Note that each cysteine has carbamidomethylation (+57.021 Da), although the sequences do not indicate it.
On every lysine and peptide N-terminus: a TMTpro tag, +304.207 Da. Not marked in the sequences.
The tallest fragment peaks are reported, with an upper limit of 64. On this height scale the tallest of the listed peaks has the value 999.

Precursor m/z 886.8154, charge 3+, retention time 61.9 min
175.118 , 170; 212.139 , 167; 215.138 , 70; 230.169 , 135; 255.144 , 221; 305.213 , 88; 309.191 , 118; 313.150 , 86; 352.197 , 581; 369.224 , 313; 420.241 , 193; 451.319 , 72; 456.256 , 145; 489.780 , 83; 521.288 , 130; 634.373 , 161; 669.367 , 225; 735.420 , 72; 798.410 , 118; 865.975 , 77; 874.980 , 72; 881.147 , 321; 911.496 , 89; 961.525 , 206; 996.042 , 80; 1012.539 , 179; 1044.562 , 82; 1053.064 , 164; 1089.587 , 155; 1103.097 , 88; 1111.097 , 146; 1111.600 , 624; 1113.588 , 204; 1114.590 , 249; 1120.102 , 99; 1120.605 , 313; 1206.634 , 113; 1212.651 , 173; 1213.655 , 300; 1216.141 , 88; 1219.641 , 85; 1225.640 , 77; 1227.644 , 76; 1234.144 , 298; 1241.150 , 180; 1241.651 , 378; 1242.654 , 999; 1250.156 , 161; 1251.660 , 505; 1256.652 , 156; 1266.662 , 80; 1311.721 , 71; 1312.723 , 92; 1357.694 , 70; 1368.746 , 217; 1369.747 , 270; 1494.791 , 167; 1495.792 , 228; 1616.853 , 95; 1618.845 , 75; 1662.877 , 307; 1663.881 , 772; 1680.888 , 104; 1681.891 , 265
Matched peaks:
1242.654  b21++
1111.600  y21-NH3++
352.197  y3-NH3
881.147  parent-NH3+++
369.224  y3
1662.877  y16-H2O
1234.144  b21-NH3++
1369.747  y13 iso1
1114.590  y10 iso1
669.367  y6
255.144  y2-NH3
1368.746  y13
961.525  b6-NH3
1113.588  y10
420.241  b1
1012.539  y9
1212.651  y11
175.118  y1
634.373  b3
1111.097  y21-H2O++
456.256  y4
521.288  b2
798.410  y7
1680.888  y16
1120.102  y21++
1312.723  y12 iso1
911.496  y8
305.213  cleaved tag
313.150  internal P[Oxidation]AQ
489.780  b6++
735.420  b4
1311.721  y12
215.138  internal TL
Putative peptide: DTLTSRP[Oxidation]AQGVVTTLENVSPPR
Confidence in the match: likely
Measured neutral mass: 2657.424 Da

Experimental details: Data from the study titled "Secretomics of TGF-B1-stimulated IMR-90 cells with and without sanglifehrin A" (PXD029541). The sample was prepared from Homo sapiens. Experimental condition: strain: IMR-90; material: lung fibroblast culture supernatant (secretome); method: TMT multiplexed, Orbitrap Fusion Lumos; extract: tryptic peptides. Protein cleavage by trypsin.